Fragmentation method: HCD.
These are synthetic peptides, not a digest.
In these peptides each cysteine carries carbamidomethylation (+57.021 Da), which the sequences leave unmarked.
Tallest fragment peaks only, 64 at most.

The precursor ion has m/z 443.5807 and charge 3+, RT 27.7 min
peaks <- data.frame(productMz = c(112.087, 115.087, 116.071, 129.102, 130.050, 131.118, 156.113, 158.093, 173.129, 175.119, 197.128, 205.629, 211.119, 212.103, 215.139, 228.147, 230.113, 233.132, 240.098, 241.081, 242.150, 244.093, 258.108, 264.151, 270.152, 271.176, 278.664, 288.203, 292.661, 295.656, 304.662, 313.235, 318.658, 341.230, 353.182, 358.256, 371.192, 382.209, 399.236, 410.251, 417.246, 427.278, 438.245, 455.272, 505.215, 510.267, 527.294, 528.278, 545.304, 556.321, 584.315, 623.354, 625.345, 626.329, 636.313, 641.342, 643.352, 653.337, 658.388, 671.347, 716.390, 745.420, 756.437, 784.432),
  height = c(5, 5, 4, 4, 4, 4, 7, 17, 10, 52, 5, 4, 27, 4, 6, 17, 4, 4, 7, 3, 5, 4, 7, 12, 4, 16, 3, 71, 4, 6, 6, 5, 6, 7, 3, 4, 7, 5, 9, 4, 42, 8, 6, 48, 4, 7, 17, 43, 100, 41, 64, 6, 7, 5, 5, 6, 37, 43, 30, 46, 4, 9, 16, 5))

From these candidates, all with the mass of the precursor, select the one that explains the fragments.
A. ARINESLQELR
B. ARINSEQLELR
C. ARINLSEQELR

Candidate A, ARINESLQELR. Totals of matched b and y ions: 13 for A, 8 for B and 8 for C.

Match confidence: confident
Annotation: 175.119: y1 | 288.203: y2 | 417.246: y3 | 545.304: y4 | 658.388: y5 | 745.420: y6 | 228.147: b2 | 341.230: b3 | 455.272: b4 | 584.315: b5 | 292.661: b5(2+) | 671.347: b6 | 784.432: b7 | 158.093: y1-NH3 | 271.176: y2-NH3 | 399.236: y3-H2O | 527.294: y4-H2O | 528.278: y4-NH3 | 264.151: y4-H2O(2+) | 211.119: b2-NH3 | 438.245: b4-NH3 | 653.337: b6-H2O | 313.235: a3 | 427.278: a4 | 556.321: a5 | 643.352: a6 | 756.437: a7 | 230.113: QE-CO internal | 240.098: QE-H2O internal | 242.150: LQ internal | 244.093: NE internal | 258.108: QE internal | 353.182: LQE-H2O internal | 371.192: LQE internal | 112.087: immonium R-NH3